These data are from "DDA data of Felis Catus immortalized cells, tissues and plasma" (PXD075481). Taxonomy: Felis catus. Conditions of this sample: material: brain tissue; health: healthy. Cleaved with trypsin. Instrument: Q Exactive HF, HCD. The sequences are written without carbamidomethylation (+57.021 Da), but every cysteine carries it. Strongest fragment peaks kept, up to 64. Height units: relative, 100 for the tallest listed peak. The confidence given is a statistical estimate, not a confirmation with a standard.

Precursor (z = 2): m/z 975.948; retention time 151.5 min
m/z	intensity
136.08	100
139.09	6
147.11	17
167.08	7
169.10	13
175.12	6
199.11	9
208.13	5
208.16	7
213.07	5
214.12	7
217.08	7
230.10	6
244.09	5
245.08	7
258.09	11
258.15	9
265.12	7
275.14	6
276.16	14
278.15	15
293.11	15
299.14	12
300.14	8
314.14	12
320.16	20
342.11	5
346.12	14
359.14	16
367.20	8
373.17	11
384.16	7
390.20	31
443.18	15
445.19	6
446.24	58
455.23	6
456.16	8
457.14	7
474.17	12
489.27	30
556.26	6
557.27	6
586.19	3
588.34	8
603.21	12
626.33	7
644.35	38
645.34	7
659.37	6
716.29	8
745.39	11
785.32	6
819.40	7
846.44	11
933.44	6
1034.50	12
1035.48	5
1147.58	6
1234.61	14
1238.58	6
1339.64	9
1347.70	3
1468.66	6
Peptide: VGYYETDNYTTPTPAMK
Assignment confidence: near certain
Competing matches: none found
Modifications: none
Elemental formula: C87H127N19O30S
Measured neutral mass: 1949.881 Da
Interpreted peaks:
147.11	y(1) +K
278.15	y(2) +M
446.24	y(4) +PA
644.35	y(6) +PT
745.39	y(7) +T
846.44	y(8) +T
1238.58	y(11) +DNY
1468.66	y(13) +ET
320.16	b(3) +VGY
626.33	y(6)-H2O
139.09	b(2)-H2O
300.14	int. PAM
367.20	int. PTPA
384.16	int. GYY
136.08	imm Y